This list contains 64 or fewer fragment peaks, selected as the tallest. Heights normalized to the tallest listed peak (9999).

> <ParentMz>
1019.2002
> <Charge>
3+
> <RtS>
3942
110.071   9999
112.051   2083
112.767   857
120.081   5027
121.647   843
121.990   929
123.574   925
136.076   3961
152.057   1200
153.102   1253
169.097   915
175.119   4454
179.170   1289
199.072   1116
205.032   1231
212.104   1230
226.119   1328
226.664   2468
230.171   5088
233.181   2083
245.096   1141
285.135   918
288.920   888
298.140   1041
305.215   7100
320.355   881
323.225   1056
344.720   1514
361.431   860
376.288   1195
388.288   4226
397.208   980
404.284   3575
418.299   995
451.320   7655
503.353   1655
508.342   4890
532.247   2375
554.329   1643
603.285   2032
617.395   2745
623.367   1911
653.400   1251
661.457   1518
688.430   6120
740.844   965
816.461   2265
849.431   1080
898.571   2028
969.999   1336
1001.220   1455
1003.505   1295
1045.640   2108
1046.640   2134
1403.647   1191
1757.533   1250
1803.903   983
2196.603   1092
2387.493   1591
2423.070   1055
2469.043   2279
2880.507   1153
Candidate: (+304.21)-VVNAPIFHVNSDDPEAVMYVCK(+304.21) (0.99)
Calculated mass: 3054.5804 Da | Mass error: -0.5 ppm | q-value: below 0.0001 | Protein: 2-oxoglutarate dehydrogenase complex component E1 (OGDH, Q02218) | Protein positions: 467-488 | Protein's organism: Homo sapiens | Neutral mass: 3054.579 Da | Order taken from the database: P5-I6, H8-E15, A16-M18
Peak assignments: Imm-H at 110.071, y_1 at 451.320, cleaved tag at 305.215, b_4 at 688.430, Imm-F at 120.081, Imm-Y at 136.076, b_1 at 404.284, b_3 at 617.395, y_4 at 816.461, b_7 M+1 at 1046.640, b_7 at 1045.640, b_6 at 898.571, b_2 at 503.353, y_2 at 554.329, b_15 2+ at 969.999, y_3 at 653.400, a_1 at 376.288, int(PEA) at 298.140, int(PEAV) at 397.208

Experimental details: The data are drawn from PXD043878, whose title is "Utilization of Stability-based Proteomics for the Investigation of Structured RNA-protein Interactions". Source organism: Homo sapiens. Conditions of this sample: strain: LNCaP; material: nuclear lysate. Proteolytic enzyme: trypsin. Acquired on Orbitrap Exploris 480 with HCD.